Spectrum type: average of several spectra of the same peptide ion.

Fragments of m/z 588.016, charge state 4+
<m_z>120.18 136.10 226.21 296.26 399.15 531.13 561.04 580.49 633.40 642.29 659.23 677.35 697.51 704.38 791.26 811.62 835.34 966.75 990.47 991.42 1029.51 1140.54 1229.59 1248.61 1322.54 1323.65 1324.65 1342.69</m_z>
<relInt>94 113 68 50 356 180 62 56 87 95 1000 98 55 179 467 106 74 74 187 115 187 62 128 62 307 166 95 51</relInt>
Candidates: {"AQAELVDYHGSGMSIMEMSHR": "90%"}
PTMs: none
Calculated monoisotopic mass: 2348.0348 Da
Intensity explained: 59%
Identified fragments: imm Y 136.10, y3 399.15, y9²⁺ 561.04, y11²⁺ 633.40, y5-NH3 642.29, y5 659.23, y14²⁺ 811.62, y8 990.47, y8+i 991.42, y11-NH3 1248.61, y12 1322.54, y12+i 1323.65, b13-NH3 1342.69

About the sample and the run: The sample originates from Zea mays. Fragmentation by HCD. Fragments were measured at unit resolution, so match them within 0.5 m/z.